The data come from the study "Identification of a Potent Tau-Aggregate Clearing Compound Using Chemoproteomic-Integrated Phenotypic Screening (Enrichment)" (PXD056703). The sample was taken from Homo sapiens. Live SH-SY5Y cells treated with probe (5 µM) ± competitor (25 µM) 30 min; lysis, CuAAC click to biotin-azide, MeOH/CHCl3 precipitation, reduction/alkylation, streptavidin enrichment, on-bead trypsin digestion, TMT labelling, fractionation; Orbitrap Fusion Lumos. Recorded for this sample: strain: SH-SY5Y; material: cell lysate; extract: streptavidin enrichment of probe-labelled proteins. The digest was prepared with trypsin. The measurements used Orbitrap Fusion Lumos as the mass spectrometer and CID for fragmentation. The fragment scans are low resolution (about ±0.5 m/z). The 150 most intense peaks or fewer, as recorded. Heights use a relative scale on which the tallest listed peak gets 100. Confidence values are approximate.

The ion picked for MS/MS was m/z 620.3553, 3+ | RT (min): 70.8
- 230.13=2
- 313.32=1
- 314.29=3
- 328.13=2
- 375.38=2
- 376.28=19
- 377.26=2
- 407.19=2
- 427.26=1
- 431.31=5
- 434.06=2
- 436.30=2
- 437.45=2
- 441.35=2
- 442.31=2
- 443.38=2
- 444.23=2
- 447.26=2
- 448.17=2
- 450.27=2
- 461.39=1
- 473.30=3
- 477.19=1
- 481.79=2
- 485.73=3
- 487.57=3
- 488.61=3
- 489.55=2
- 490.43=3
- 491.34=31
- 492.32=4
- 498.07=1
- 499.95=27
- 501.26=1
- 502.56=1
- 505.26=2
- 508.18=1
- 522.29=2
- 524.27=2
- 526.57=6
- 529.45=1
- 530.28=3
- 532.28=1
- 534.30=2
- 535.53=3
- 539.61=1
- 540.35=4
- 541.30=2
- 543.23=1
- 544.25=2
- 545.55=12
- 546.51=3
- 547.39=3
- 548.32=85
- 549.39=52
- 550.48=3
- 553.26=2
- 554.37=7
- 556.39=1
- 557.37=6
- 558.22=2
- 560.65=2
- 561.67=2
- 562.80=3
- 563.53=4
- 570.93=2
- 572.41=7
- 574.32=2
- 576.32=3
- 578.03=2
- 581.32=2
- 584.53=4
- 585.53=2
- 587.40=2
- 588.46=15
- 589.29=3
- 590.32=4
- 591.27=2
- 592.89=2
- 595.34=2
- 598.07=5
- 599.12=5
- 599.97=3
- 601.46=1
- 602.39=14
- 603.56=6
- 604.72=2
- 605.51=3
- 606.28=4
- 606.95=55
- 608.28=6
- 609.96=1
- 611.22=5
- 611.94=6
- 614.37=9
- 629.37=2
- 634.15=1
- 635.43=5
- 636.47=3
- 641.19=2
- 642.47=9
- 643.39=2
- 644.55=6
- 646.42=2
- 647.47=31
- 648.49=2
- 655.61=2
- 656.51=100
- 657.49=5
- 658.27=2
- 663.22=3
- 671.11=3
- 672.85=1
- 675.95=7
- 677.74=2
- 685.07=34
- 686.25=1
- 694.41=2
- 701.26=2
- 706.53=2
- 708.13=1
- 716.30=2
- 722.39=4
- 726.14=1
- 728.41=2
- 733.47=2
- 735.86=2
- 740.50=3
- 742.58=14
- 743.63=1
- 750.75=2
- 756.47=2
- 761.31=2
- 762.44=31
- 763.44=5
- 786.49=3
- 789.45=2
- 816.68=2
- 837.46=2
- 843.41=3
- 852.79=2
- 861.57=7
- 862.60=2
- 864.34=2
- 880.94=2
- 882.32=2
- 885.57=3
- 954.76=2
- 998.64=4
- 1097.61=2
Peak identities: 376.28 -> y1 | 491.34 -> y2 | 548.32 -> y3 | 647.47 -> y4 | 762.44 -> y5 | 861.57 -> y6 | 431.31 -> y6^2 | 572.41 -> b3 | 756.47 -> b5 | 885.57 -> b6 | 998.64 -> b7 | 499.95 -> b7^2 | 606.95 -> b9^2 | 656.51 -> b10^2 | 685.07 -> b11^2 | 742.58 -> b12^2 | 473.30 -> y2-H2O | 554.37 -> b3-H2O | 614.37 -> parent-H2O^3 | 377.26 -> y1 13C | 492.32 -> y2 13C | 648.49 -> y4 13C | 763.44 -> y5 13C | 862.60 -> y6 13C
Best candidate: VDK(tmt)PSEIVDVGDK(tmt)
Confidence: 0.99
PTMs: a TMT 6/10/11-plex tag on K3 and a TMT 6/10/11-plex tag on K13
Chemical formula: C76[13C]8H141N17[15N]2O27
Theoretical neutral mass: 1858.0453 Da
Precursor mass error: -0.7 ppm
Bonds covered: 9 of 12
Taxon: Homo sapiens
Measured neutral mass: 1858.044 Da